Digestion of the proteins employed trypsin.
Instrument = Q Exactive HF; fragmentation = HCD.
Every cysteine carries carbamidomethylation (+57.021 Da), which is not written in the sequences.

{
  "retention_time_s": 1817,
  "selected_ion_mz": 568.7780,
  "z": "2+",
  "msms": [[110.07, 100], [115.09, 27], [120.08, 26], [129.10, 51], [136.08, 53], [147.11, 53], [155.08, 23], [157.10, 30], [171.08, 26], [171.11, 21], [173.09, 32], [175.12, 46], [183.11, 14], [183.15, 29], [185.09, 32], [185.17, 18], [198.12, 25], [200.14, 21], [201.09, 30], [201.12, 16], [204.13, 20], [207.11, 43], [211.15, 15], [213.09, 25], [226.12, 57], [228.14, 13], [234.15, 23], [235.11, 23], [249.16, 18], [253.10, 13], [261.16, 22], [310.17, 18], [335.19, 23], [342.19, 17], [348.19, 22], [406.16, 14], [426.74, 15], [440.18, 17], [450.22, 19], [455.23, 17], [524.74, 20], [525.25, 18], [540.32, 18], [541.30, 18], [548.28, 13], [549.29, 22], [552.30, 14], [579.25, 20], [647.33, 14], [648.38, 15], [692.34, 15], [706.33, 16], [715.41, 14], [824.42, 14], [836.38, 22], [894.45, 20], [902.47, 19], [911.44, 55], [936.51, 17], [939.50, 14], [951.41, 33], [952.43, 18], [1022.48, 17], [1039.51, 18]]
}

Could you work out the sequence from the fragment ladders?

The precursor ion (m/z 568.7780, charge 2+) has a neutral mass of 1135.541 Da.

y series, read from the C-terminus, beginning at water plus a proton (19.018):
y1 147.11: +128.09 = K
y2 234.15: +87.04 = S
y3 335.19: +101.04 = T
y4 450.22: +115.03 = D
y5 549.29: +99.07 = V
y7 824.42: +275.13 = a gap that fits F + Q, or K + M(+15.99) (order open)
y8 911.44: +87.02 = S
y9 1039.51: +128.07 = Q
Remainder from the last y ion to MH+: 97.04 = P

Together the steps give PQS[275.13]VDTSK, with each open stretch written as its mass.

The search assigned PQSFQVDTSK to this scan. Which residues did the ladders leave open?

FQ weighs 275.127, for the gap of 275.13.
The whole peptide comes to 1135.551 Da, against 1135.541 measured.

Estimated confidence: very high, 99%
Fragment annotation:
m/z 147.11: y(1) +K
m/z 234.15: y(2) +S
m/z 335.19: y(3) +T
m/z 450.22: y(4) +D
m/z 549.29: y(5) +V
m/z 824.42: y(7) +FQ
m/z 911.44: y(8) +S
m/z 1039.51: y(9) +Q
m/z 226.12: b(2) +PQ
m/z 129.10: y(1)-H2O
m/z 1022.48: y(9)-NH3
m/z 198.12: a(2)
m/z 120.08: immonium F